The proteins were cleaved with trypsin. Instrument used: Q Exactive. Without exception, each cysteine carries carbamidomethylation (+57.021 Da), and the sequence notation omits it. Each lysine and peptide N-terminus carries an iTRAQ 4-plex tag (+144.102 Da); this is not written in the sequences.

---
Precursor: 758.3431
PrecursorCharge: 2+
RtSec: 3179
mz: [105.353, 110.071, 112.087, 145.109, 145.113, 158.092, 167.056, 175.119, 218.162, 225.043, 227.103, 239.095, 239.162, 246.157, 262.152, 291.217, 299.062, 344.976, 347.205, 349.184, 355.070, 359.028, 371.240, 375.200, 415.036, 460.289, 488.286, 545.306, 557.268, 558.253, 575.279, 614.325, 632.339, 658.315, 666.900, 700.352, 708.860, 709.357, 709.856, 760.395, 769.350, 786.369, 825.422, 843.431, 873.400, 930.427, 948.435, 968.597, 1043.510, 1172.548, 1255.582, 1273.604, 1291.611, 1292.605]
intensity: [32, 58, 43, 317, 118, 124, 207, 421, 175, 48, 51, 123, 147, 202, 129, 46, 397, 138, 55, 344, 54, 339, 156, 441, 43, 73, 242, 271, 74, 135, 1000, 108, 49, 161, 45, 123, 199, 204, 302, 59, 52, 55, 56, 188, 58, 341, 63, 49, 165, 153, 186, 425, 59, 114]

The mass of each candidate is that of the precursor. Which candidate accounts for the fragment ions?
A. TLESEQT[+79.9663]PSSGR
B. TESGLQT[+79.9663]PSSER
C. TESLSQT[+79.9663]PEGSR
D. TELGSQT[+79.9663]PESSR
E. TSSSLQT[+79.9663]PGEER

The answer is D. Matched ions (b and y): 3 for A, 6 for B, 4 for C, 10 for D and 2 for E.

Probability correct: 99%
Assignments:
m/z 175.119: y1+
m/z 262.152: y2+
m/z 349.184: y3+
m/z 575.279: y5+
m/z 246.157: b1+
m/z 375.200: b2+
m/z 488.286: b3+
m/z 545.306: b4+
m/z 632.339: b5+
m/z 760.395: b6+
m/z 158.092: y1-NH3+
m/z 557.268: y5-H2O+
m/z 558.253: y5-NH3+
m/z 658.315: y6-H3PO4+
m/z 786.369: y7-H3PO4+
m/z 873.400: y8-H3PO4+
m/z 930.427: y9-H3PO4+
m/z 1043.510: y10-H3PO4+
m/z 1172.548: y11-H3PO4+
m/z 614.325: b5-H2O+
m/z 843.431: b7-H3PO4+
m/z 218.162: a1+
m/z 347.205: a2+
m/z 460.289: a3+
m/z 709.357: parent-H3PO4++
m/z 227.103: int(PE)
m/z 112.087: imm. R-NH3
m/z 145.109: whole tag
m/z 709.856: parent-H3PO4++ isotope